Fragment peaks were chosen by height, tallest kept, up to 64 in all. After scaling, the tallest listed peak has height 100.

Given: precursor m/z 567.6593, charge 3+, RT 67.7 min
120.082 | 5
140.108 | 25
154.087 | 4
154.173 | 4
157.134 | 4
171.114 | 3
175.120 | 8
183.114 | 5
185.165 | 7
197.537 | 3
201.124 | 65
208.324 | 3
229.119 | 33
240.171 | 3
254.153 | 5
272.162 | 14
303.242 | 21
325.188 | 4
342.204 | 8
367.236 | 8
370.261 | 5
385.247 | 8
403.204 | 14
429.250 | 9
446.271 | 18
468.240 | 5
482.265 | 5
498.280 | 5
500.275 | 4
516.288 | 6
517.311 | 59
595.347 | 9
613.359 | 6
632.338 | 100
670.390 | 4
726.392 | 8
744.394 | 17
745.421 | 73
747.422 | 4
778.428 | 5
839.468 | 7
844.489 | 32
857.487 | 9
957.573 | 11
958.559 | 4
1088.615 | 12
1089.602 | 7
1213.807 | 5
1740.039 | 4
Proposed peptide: DLLSK(+56.03)MLVIDASK(+56.03)R (prob. 90%)
Mods: propionylation on K5 and propionylation on K13
Precursor error: +1.1 ppm
Intensity explained: 79%
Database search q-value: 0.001
Source protein: Mitogen-activated protein kinase 8 (MAPK8, P45983)
Taxon: Homo sapiens
Identified fragments:
mz,ion
175.120,y1
201.124,a2
229.119,b2
254.153,internal-SK(+56.03)-18
272.162,internal-SK(+56.03)
342.204,b3
367.236,internal-LSK(+56.03)-18
385.247,internal-LSK(+56.03)
403.204,internal-SK(+56.03)M
429.250,b7^2
446.271,y3
500.275,y4-17
516.288,internal-LSK(+56.03)M
517.311,y4
595.347,b5-18
613.359,b5
632.338,y5
726.392,b6-18
744.394,b6
745.421,y6
839.468,b7-18
844.489,y7
857.487,b7
957.573,y8
1088.615,y9

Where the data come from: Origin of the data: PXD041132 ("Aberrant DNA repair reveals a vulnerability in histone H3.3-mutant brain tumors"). The sample analysed here came from Homo sapiens. The proteins underwent trypsin digestion. Spectra were recorded on Q Exactive HF using HCD fragmentation.